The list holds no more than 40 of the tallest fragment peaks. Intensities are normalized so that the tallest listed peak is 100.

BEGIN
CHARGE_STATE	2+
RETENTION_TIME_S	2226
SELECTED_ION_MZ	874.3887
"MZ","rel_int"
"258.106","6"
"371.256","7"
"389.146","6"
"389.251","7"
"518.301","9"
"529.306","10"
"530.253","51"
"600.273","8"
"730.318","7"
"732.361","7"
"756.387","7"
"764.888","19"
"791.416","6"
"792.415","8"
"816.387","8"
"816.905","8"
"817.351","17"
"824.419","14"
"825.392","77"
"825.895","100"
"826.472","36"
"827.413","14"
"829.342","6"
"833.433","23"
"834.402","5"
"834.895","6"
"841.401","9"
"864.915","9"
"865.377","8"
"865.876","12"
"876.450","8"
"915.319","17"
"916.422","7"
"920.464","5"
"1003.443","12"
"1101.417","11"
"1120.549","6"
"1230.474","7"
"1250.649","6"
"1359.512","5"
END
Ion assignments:
389.251,b3
530.253,y4
730.318,y6-H3PO4
817.351,y7-H3PO4
825.392,p-H3PO4++
825.895,p-H3PO4++ M+1
833.433,b7
865.377,p-H2O++
865.876,p-H2O++ M+1
915.319,y7
920.464,b8
1003.443,y9-H3PO4
1101.417,y9
1359.512,y11
Potential peptides:
  KFLEESVSMS(+79.97)PEER 0.99
Mods: phosphorylation on S10 | Elemental formula: C71H115N18O29PS | Theoretical neutral mass: 1746.7536 Da | Mass error: +5.3 ppm | Bonds covered: 5 of 13 | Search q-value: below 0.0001 | Source protein: Ubiquitin carboxyl-terminal hydrolase isozyme L3 (UCHL3, P15374) | Protein positions: 121-134 | Protein's organism: Homo sapiens | Observed mass: 1746.763 Da

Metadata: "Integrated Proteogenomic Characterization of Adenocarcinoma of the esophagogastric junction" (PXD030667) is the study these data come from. Sample origin: Homo sapiens. The protein sample was treated with trypsin for digestion. MS/MS acquired on autoflex.